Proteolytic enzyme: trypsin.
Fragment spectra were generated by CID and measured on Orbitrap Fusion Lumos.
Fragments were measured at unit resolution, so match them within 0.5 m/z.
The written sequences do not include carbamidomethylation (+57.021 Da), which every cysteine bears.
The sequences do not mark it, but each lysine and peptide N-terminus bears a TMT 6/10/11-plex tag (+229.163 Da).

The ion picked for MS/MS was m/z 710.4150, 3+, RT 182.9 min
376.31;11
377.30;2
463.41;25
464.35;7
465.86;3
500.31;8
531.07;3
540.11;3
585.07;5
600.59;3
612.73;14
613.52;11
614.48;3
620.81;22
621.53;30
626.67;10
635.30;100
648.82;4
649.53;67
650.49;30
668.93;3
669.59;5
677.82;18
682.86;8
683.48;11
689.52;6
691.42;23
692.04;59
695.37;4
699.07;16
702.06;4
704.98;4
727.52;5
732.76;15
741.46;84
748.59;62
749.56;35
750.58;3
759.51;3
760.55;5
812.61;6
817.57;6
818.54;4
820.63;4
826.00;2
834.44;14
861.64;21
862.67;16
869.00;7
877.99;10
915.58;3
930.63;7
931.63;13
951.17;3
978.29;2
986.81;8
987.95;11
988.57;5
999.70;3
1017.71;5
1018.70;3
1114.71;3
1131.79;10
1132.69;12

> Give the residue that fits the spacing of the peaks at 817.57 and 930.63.
Peak-to-peak difference 113.06; matches leucine or isoleucine (L/I), residue mass 113.08.

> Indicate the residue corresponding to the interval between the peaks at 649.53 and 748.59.
Measured gap 99.06 versus residue mass 99.07: a match to valine (V).

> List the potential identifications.
AAQIFGLSNHLVWSK
Probability correct: 0.99

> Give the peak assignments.
376.31 [y1], 463.41 [y2], 649.53 [y3], 748.59 [y4], 861.64 [y5], 600.59 [y8++], 760.55 [b5], 817.57 [b6], 930.63 [b7], 465.86 [b7++], 1017.71 [b8], 1131.79 [b9], 635.30 [b10++], 691.42 [b11++], 834.44 [b13++], 999.70 [b8-H2O], 1114.71 [b9-NH3], 377.30 [y1 13C], 464.35 [y2 13C], 650.49 [y3 13C], 749.56 [y4 13C], 818.54 [b6 13C], 1018.70 [b8 13C]

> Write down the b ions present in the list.
b5, b6, b7, b8, b9, b10, b11 and b13.